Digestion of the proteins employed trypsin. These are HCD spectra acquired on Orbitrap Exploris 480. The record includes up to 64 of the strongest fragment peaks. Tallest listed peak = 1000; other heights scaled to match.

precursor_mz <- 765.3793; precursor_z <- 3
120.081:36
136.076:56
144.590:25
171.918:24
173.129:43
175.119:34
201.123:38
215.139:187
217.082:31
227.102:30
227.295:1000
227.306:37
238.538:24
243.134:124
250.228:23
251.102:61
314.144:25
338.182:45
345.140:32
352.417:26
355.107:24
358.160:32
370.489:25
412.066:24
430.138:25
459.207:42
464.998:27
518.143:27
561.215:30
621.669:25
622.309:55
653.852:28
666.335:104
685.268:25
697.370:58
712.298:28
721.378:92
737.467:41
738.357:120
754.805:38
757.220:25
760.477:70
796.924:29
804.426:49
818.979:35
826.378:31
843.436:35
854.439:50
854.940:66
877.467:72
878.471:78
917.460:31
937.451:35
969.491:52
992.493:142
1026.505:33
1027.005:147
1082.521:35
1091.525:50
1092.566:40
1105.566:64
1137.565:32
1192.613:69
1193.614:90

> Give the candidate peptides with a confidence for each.
IEDTQDTVSLTVDGVVFHYR
Chance of being right: 99%

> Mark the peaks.
120.081 imm. F | 136.076 imm. Y | 175.119 y1+ | 215.139 a2+ | 243.134 b2+ | 338.182 y2+ | 345.140 DTQ internal | 358.160 b3+ | 459.207 b4+ | 622.309 y4+ | 685.268 b6-NH3+ | 721.378 y5+ | 796.924 y14++ | 854.439 y15++ | 854.940 y15++ M+1 | 877.467 y7+ | 878.471 y7+ M+1 | 992.493 y8+ | 1026.505 y18++ | 1082.521 y19-NH3++ | 1192.613 y10+ | 1193.614 y10+ M+1

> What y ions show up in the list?
y1, y2, y4, y5, y7, y8, y10, y14, y15 and y18.

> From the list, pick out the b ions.
b2, b3 and b4.

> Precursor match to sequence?
We calculate m/z 765.3815, so the error is -2.9 ppm.

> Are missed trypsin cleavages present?
None were missed.